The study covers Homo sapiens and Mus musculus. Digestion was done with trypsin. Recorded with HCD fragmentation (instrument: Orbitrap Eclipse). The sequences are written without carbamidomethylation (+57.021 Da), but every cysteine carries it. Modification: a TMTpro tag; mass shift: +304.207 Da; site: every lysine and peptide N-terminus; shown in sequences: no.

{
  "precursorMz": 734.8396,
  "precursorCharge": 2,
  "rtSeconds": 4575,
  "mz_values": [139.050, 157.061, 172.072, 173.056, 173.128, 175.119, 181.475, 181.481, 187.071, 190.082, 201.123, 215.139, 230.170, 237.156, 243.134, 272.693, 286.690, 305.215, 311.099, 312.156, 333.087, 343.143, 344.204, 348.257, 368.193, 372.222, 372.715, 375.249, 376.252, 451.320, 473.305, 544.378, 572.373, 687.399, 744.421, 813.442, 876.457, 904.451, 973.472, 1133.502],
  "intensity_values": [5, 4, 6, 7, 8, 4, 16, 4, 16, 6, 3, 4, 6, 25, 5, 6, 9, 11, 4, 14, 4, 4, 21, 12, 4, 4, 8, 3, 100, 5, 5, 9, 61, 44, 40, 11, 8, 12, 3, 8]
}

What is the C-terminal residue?
Glycine, G.

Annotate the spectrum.
173.056 internal-N[+0.9840]G, 173.128 internal-SL-CO, 187.071 y2-H2O, 201.123 internal-SL, 215.139 internal-LE-CO, 243.134 internal-LE, 305.215 intact tag, 312.156 internal-PVN[+0.9840], 333.087 internal-N[+0.9840]GC, 348.257 a1, 376.252 b1, 473.305 b2, 544.378 a3, 572.373 b3, 687.399 b4, 744.421 b5, 876.457 a6, 904.451 b6, 1133.502 b8-H2O

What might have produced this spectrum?
- APVN[+0.9840]GCCSLEG 0.99

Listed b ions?
b1, b2, b3, b4, b5 and b6.